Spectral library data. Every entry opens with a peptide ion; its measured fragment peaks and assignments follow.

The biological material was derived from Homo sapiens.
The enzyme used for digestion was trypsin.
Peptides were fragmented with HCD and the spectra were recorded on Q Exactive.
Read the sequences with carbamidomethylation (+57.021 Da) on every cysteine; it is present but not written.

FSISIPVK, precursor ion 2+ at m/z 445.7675
m/z: 120.071 | I: 21
m/z: 120.080 | I: 1000 <immonium F>
m/z: 120.087 | I: 12
m/z: 129.100 | I: 27 <y1-H2O+>
m/z: 130.085 | I: 12 <y1-NH3+>
m/z: 147.111 | I: 85 <y1+>
m/z: 149.043 | I: 19
m/z: 159.090 | I: 17
m/z: 162.090 | I: 62
m/z: 167.054 | I: 53
m/z: 169.132 | I: 102 <int PV-CO>
m/z: 173.127 | I: 80 <int SI-CO>
m/z: 175.118 | I: 11
m/z: 189.101 | I: 12
m/z: 197.127 | I: 139 <int PV>
m/z: 201.121 | I: 123 <int SI>
m/z: 207.111 | I: 343 <a2+>
m/z: 210.023 | I: 11
m/z: 217.095 | I: 18 <b2-H2O+>
m/z: 217.135 | I: 16
m/z: 223.062 | I: 17
m/z: 225.041 | I: 12
m/z: 235.105 | I: 218 <b2+>
m/z: 270.142 | I: 15
m/z: 299.136 | I: 31
m/z: 310.210 | I: 12 <int IPV>
m/z: 325.220 | I: 12 <y3-H2O+>
m/z: 330.177 | I: 45 <b3-H2O+>
m/z: 341.015 | I: 19
m/z: 343.230 | I: 591 <y3+>
m/z: 343.273 | I: 14
m/z: 347.196 | I: 11
m/z: 359.024 | I: 261
m/z: 361.022 | I: 57
m/z: 429.084 | I: 19
m/z: 434.888 | I: 12
m/z: 436.763 | I: 11 <precursor-H2O++>
m/z: 440.275 | I: 159
m/z: 456.313 | I: 69 <y4+>
m/z: 543.345 | I: 314 <y5+>
m/z: 554.329 | I: 14
m/z: 554.828 | I: 19
m/z: 578.283 | I: 53
m/z: 643.408 | I: 20
m/z: 656.428 | I: 490 <y6+>
m/z: 687.409 | I: 18
m/z: 690.326 | I: 10
m/z: 691.367 | I: 134
m/z: 725.444 | I: 42 <y7-H2O+>
m/z: 743.329 | I: 19
m/z: 743.458 | I: 494 <y7+>
m/z: 753.443 | I: 20
m/z: 790.433 | I: 39
Confidence in the match: 99%

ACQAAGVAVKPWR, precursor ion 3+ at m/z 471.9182
m/z: 101.071 | I: 117 <immonium Q>
m/z: 104.053 | I: 53
m/z: 110.071 | I: 116
m/z: 115.087 | I: 116
m/z: 120.081 | I: 201
m/z: 129.102 | I: 324
m/z: 130.086 | I: 48
m/z: 136.076 | I: 175
m/z: 143.117 | I: 229
m/z: 160.042 | I: 59
m/z: 171.112 | I: 194
m/z: 173.128 | I: 123
m/z: 175.119 | I: 48 <y1+>
m/z: 176.020 | I: 49
m/z: 178.053 | I: 179
m/z: 199.180 | I: 832
m/z: 200.103 | I: 48 <int AAG>
m/z: 201.122 | I: 56
m/z: 204.080 | I: 154 <a2+>
m/z: 210.024 | I: 54
m/z: 215.048 | I: 230
m/z: 217.136 | I: 100
m/z: 227.175 | I: 250
m/z: 229.154 | I: 109
m/z: 232.074 | I: 299 <b2+>
m/z: 244.165 | I: 149
m/z: 248.160 | I: 54
m/z: 265.118 | I: 62
m/z: 278.050 | I: 57
m/z: 293.112 | I: 66
m/z: 298.212 | I: 99
m/z: 360.136 | I: 54 <b3+>
m/z: 393.295 | I: 222
m/z: 423.731 | I: 50
m/z: 424.998 | I: 314
m/z: 426.994 | I: 112
m/z: 442.561 | I: 57
m/z: 445.004 | I: 230
m/z: 445.058 | I: 103
m/z: 445.118 | I: 125
m/z: 445.584 | I: 552
m/z: 448.237 | I: 173 <y12+++>
m/z: 452.999 | I: 260
m/z: 456.773 | I: 85 <y8++>
m/z: 458.249 | I: 147 <y3+>
m/z: 474.281 | I: 114
m/z: 492.291 | I: 181 <y9++>
m/z: 527.810 | I: 505 <y10++>
m/z: 535.236 | I: 105
m/z: 582.837 | I: 214
m/z: 583.328 | I: 437 <y11-NH3++>
m/z: 586.341 | I: 150 <y4+>
m/z: 591.838 | I: 257 <y11++>
m/z: 592.344 | I: 291 <y11++ 13C>
m/z: 611.333 | I: 112
m/z: 648.317 | I: 116
m/z: 649.329 | I: 57
m/z: 662.333 | I: 136
m/z: 719.353 | I: 1000
m/z: 756.452 | I: 217 <y6+>
m/z: 757.442 | I: 59
m/z: 775.409 | I: 234
m/z: 832.435 | I: 143
m/z: 912.537 | I: 48 <y8+>
Confidence in the match: 99%

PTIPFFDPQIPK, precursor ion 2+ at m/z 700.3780
m/z: 101.070 | I: 39 <immonium Q>
m/z: 120.080 | I: 60 <immonium F>
m/z: 120.946 | I: 23
m/z: 120.955 | I: 41
m/z: 121.057 | I: 16
m/z: 121.067 | I: 28
m/z: 129.101 | I: 53 <y1-H2O+>
m/z: 147.111 | I: 26 <y1+>
m/z: 155.080 | I: 15
m/z: 171.111 | I: 95 <a2+>
m/z: 181.095 | I: 678 <b2-H2O+>
m/z: 187.106 | I: 16
m/z: 187.142 | I: 113 <int TI-CO>
m/z: 199.106 | I: 443 <b2+>
m/z: 215.137 | I: 74 <int TI>
m/z: 217.131 | I: 35 <int PF-CO>
m/z: 219.148 | I: 57
m/z: 226.115 | I: 35 <int PQ>
m/z: 226.152 | I: 28 <y2-H2O+>
m/z: 243.131 | I: 36
m/z: 244.127 | I: 91
m/z: 244.163 | I: 264 <y2+>
m/z: 245.127 | I: 54 <int PF>
m/z: 263.136 | I: 406
m/z: 266.183 | I: 15
m/z: 294.178 | I: 409 <b3-H2O+>
m/z: 312.189 | I: 146 <b3+>
m/z: 339.199 | I: 79 <int PQI>
m/z: 372.172 | I: 15
m/z: 462.260 | I: 26
m/z: 507.219 | I: 145 <int PFFD>
m/z: 544.787 | I: 156 <y9++>
m/z: 561.328 | I: 28
m/z: 582.355 | I: 321 <y5+>
m/z: 601.322 | I: 43 <y10++>
m/z: 601.829 | I: 44 <y10++ 13C>
m/z: 697.382 | I: 47 <y6+>
m/z: 702.334 | I: 30
m/z: 732.331 | I: 57 <int PFFDPQ>
m/z: 733.324 | I: 16
m/z: 780.392 | I: 28
m/z: 788.452 | I: 16
m/z: 798.403 | I: 34
m/z: 817.412 | I: 30
m/z: 818.408 | I: 82 <b7+>
m/z: 844.445 | I: 83 <y7+>
m/z: 845.413 | I: 226
m/z: 909.432 | I: 32
m/z: 917.488 | I: 30
m/z: 926.455 | I: 28
m/z: 991.516 | I: 62 <y8+>
m/z: 992.505 | I: 41
m/z: 1023.514 | I: 45
m/z: 1041.518 | I: 32
m/z: 1043.500 | I: 31 <b9+>
m/z: 1060.528 | I: 24
m/z: 1088.567 | I: 1000 <y9+>
m/z: 1122.587 | I: 98
m/z: 1140.594 | I: 69
m/z: 1141.581 | I: 32
m/z: 1156.583 | I: 25 <b10+>
m/z: 1159.606 | I: 28
m/z: 1201.639 | I: 49 <y10+>
m/z: 1202.649 | I: 52 <y10+ 13C>
Confidence in the match: 99%